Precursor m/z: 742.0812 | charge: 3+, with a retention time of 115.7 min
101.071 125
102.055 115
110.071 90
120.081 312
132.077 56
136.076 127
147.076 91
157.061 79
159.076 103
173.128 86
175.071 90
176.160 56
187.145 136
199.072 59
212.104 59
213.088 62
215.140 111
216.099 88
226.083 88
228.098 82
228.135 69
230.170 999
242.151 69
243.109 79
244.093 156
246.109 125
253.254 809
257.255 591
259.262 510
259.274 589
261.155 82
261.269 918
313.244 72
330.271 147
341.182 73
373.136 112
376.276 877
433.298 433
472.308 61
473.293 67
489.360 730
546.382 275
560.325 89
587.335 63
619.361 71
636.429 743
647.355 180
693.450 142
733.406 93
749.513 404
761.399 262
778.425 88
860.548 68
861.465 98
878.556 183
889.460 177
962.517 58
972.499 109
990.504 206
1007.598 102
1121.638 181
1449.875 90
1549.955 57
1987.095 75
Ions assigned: 376.276 (y1 +K[+229.1629]), 489.360 (y2 +L), 636.429 (y3 +F), 749.513 (y4 +L), 878.556 (y5 +E), 1007.598 (y6 +E), 1121.638 (y7 +N), 175.071 (b2 +SS), 647.355 (b4 +DK[+229.1629]), 761.399 (b5 +N), 889.460 (b6 +Q), 990.504 (b7 +T), 860.548 (y5-18), 157.061 (b2-18), 972.499 (b7-18), 147.076 (a2), 619.361 (a4), 733.406 (a5), 861.465 (a6), 962.517 (a7), 373.136 (int. NEE), 560.325 (int. SDK[+229.1629]), 587.335 (int. DK[+229.1629]N), 101.071 (Q immonium), 102.055 (E immonium), 120.081 (F immonium), 230.170 (tag ion)
Top candidate: SSDK[+229.1629]NQTLNEELFLK[+229.1629]
P(correct): 99%
PTMs: a TMT 6/10/11-plex tag on K4 and a TMT 6/10/11-plex tag on K15 | Share of listed intensity explained: 49% | Backbone bonds with an ion: 12 of 14 | Residues whose order the peaks leave open: D3-K4

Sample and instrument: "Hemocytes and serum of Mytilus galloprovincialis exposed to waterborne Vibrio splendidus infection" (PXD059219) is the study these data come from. Biological source: Mytilus galloprovincialis. Conditions of this sample: run type: fraction series; material: hemocytes; tmt mix: 5 control and 5 Vibrio splendidus infected pools; fraction: high pH fraction 4. Protease: trypsin. Instrument = LTQ Orbitrap Elite.